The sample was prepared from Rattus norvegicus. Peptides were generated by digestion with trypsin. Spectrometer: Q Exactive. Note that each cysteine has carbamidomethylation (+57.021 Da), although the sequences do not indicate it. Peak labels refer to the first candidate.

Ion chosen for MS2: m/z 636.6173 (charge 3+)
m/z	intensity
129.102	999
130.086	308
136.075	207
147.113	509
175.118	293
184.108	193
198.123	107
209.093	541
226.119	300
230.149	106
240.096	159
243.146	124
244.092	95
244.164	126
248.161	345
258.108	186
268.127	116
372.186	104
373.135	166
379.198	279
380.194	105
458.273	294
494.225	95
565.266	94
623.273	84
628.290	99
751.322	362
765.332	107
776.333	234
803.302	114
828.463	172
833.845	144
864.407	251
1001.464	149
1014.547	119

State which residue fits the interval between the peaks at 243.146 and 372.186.
Gap: 129.040 | Match: glutamate (E) | Residue mass: 129.043

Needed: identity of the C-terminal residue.
Lysine (K)

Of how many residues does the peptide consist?
16 residues long.

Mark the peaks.
* 147.113 = y(1) +K
* 248.161 = y(2) +T
* 379.198 = y(3) +M
* 494.225 = y(4) +D
* 565.266 = y(5) +A
* 751.322 = y(7) +DA
* 864.407 = y(8) +L
* 1001.464 = y(9) +H
* 243.146 = b(2) +NK
* 372.186 = b(3) +E
* 765.332 = b(13) 2+
* 129.102 = y(1)-H2O
* 130.086 = y(1)-NH3
* 230.149 = y(2)-H2O
* 226.119 = b(2)-NH3
* 244.092 = internal DQ
* 258.108 = internal DAA
* 373.135 = internal EDQ
* 136.075 = Y immonium

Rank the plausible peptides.
NKEDQYEHLDAADMTK
Estimated confidence: 0.99
Also possible: none in contention

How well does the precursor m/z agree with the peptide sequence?
The expected m/z is 636.6195, making the error -3.5 ppm.

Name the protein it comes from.
Heat shock 70 kDa protein 4 (Hspa4, O88600), residues 718 to 733.

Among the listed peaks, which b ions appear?
b2, b3 and b13.